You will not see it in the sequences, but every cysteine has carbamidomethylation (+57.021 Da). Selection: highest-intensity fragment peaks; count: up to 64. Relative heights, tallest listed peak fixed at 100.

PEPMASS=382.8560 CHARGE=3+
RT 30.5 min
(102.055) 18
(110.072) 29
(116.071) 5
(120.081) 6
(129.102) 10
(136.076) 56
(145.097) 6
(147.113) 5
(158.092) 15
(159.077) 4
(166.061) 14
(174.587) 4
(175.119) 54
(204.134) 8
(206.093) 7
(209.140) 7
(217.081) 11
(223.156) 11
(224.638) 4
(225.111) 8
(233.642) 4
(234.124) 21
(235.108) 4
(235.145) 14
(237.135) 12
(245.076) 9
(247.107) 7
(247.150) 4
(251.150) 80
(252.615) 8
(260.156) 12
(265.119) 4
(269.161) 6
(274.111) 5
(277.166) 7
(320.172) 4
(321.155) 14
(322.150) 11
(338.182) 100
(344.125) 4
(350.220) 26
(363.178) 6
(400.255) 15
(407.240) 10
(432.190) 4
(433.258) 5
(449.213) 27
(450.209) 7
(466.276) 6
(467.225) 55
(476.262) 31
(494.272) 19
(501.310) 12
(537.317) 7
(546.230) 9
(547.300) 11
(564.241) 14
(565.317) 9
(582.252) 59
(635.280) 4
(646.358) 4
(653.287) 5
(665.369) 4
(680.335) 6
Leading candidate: LHVGSADEYR, probability 99%
Modifications: none
Elemental formula: C49H75N15O17
Precursor error: -0.3 ppm
Matched intensity: 73%
Cleavages seen: 8 of 9
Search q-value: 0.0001
Observed mass: 1145.546 Da
Order taken from the database: L1-H2
Explained peaks:
  102.06 imm(E)
  110.07 imm(H)
  136.08 imm(Y)
  158.09 y1-NH3+
  159.08 internal SA
  175.12 y1+
  209.14 internal HV-CO
  217.08 internal DE-CO
  223.16 a2+
  225.11 y3-H2O++
  237.14 internal HV
  245.08 internal DE
  251.15 b2+
  320.17 y2-H2O+
  321.16 y2-NH3+
  338.18 y2+
  350.22 b3+
  407.24 b4+
  449.21 y3-H2O+
  466.28 a5+
  467.23 y3+
  476.26 b5-H2O+
  494.27 b5+
  547.30 b6-H2O+
  564.24 y4-H2O+
  582.25 y4+
  635.28 y5-H2O+
  653.29 y5+
  680.34 b7+

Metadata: Digestion of the proteins employed trypsin. Acquisition: HCD on Q Exactive.